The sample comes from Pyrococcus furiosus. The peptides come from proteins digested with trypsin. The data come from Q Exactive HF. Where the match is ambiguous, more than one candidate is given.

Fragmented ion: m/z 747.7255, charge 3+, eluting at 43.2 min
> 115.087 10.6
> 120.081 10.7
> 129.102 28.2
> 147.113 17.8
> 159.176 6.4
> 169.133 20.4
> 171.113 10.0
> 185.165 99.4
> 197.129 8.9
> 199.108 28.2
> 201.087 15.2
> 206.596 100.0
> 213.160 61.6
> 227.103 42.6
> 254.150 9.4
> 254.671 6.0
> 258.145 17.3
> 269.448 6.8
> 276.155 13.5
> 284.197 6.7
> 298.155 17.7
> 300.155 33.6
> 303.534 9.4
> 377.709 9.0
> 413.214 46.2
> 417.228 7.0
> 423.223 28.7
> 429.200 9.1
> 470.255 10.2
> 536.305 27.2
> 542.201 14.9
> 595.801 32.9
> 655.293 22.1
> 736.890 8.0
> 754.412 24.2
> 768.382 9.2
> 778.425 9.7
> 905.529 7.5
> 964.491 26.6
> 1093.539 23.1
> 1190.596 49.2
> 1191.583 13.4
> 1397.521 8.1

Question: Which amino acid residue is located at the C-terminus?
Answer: K (lysine).

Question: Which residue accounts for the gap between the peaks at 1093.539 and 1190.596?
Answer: A gap of 97.057 fits proline (P), residue mass 97.053.

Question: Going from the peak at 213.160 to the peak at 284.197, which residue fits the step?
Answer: The spacing of 71.037 matches alanine (A), whose residue mass is 71.037.

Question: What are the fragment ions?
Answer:
- 147.113: y1+
- 276.155: y2+
- 423.223: y3+
- 536.305: y4+
- 778.425: y6+
- 964.491: y8+
- 1093.539: y9+
- 1190.596: y10+
- 595.801: y10++
- 213.160: b2+
- 284.197: b3+
- 754.412: b8+
- 129.102: y1-H2O+
- 258.145: y2-H2O+
- 185.165: a2+
- 169.133: internal-PV-CO
- 171.113: internal-VA
- 197.129: internal-PV
- 199.108: internal-TP
- 201.087: internal-AE
- 227.103: internal-PE
- 254.150: internal-GPV
- 300.155: internal-VAE
- 429.200: internal-ADEI
- 655.293: internal-PEADEI
- 120.081: imm F

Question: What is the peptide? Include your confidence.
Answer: IVAEVANGPVTPEADEILFEK - 99%

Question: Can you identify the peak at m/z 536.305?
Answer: At m/z 536.305: y4+, corresponding to the last 4 residues (LFEK), charge 1+.

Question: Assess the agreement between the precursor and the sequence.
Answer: Since the calculated m/z is 747.7265, the error works out to -1.3 ppm.

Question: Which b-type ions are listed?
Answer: b2, b3 and b8.